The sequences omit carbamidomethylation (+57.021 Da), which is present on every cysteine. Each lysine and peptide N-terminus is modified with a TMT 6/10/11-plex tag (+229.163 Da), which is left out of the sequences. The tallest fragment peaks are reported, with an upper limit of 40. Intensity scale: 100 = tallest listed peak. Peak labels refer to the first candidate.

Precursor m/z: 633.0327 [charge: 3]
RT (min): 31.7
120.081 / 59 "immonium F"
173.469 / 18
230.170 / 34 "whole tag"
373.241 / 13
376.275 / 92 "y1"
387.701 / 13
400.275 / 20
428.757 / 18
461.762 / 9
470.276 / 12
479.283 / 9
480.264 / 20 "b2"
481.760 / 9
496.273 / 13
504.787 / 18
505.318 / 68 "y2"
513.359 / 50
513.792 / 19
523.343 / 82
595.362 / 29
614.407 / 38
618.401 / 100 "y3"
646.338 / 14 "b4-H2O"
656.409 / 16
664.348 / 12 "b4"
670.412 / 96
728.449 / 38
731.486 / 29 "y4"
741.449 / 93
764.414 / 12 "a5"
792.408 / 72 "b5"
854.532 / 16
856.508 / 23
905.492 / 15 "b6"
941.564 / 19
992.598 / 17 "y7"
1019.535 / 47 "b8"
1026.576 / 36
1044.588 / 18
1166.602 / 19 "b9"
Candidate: YSPSQIGGFILQ[Deamidated]K
Probability correct: 99%
Chemical formula: C83[13C]8H143N17[15N]2O24
Monoisotopic mass: 1896.0762 Da
Bond coverage: 9 of 12
Source protein: Iron-sulfur cluster biogenesis chaperone, mitochondrial (CTHT_0033740, G0S5V3)
Position in protein: 149-161
Observed mass: 1896.076 Da

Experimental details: organism=Thermochaetoides thermophila. Recorded for this sample: strain: CGMCC 3.17990; material: mycelium; medium: CCM medium; time: 3 days growth; temperature: 30, 50 and 55 °C mixed in one TMT set; fraction: 16. Proteins were cut into peptides with trypsin. Instrument used: Q Exactive Plus. Fragmentation used: HCD.